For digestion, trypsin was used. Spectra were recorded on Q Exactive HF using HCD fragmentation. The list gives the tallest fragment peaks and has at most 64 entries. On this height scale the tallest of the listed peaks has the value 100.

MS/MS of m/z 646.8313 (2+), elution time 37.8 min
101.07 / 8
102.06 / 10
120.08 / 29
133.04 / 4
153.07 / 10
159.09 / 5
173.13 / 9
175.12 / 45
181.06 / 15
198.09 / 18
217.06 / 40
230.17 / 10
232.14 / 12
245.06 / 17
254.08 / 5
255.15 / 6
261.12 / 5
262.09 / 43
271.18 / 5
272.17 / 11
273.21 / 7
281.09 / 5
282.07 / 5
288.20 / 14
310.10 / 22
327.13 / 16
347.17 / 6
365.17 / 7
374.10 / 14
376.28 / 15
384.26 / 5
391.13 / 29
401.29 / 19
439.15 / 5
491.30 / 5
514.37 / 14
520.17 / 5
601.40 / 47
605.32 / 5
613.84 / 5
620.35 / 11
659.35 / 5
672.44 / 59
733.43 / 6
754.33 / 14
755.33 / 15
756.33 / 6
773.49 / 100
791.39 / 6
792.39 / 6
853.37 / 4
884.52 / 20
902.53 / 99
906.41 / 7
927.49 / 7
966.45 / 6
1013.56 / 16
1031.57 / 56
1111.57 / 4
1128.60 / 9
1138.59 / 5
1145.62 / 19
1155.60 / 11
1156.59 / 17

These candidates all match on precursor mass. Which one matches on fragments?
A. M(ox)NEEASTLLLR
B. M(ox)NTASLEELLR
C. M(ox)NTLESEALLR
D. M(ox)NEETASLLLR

D fits best. Count the b and y ions that match: 11 for A, 6 for B, 6 for C and 13 for D.

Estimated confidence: almost certain
Matched peaks: 175.12 -> y1 +R, 288.20 -> y2 +L, 401.29 -> y3 +L, 514.37 -> y4 +L, 601.40 -> y5 +S, 672.44 -> y6 +A, 773.49 -> y7 +T, 902.53 -> y8 +E, 1031.57 -> y9 +E, 1145.62 -> y10 +N, 262.09 -> b2 +M(ox)N, 391.13 -> b3 +E, 520.17 -> b4 +E, 271.18 -> y2-NH3, 384.26 -> y3-NH3, 884.52 -> y8-H2O, 1013.56 -> y9-H2O, 1128.60 -> y10-NH3, 198.09 -> b2-CH4SO, 245.06 -> b2-NH3, 327.13 -> b3-CH4SO, 374.10 -> b3-NH3, 102.06 -> immonium E